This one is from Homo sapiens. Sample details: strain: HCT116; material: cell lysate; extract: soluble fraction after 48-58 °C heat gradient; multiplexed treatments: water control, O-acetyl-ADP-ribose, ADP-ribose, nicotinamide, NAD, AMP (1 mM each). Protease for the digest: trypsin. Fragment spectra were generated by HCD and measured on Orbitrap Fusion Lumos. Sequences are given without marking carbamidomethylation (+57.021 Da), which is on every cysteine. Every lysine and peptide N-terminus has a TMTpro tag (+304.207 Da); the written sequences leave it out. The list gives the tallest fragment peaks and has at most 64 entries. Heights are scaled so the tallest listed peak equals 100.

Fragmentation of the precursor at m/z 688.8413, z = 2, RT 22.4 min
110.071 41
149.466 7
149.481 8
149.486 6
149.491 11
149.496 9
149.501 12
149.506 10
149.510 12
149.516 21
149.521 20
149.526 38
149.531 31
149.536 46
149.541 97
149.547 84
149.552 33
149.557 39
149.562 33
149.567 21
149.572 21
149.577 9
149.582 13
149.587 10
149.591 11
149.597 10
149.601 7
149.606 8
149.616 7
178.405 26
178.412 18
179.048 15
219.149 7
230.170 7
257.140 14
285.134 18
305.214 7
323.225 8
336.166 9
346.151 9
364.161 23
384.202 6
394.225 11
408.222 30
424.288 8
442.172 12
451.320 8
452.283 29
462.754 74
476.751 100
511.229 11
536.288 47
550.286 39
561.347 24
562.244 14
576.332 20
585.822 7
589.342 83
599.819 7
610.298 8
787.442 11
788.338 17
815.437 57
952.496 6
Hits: {"FHPEHFVC": 0.99}
Mods: only the fixed ones
Calculated mass: 1375.6668 Da
Intensity explained: 37%
Termini: one end was not made by the enzyme
Assigned peaks:
  110.071 imm H
  179.048 y1
  305.214 tag ion
  346.151 y5++
  364.161 HPE internal
  384.202 HFV internal
  408.222 b4++
  424.288 a1
  452.283 b1
  476.751 b5++
  511.229 PEHF internal
  550.286 b6++
  561.347 a2
  562.244 y4
  589.342 b2
  599.819 b7++
  610.298 PEHFV internal
  787.442 a4
  788.338 y6
  815.437 b4
  952.496 b5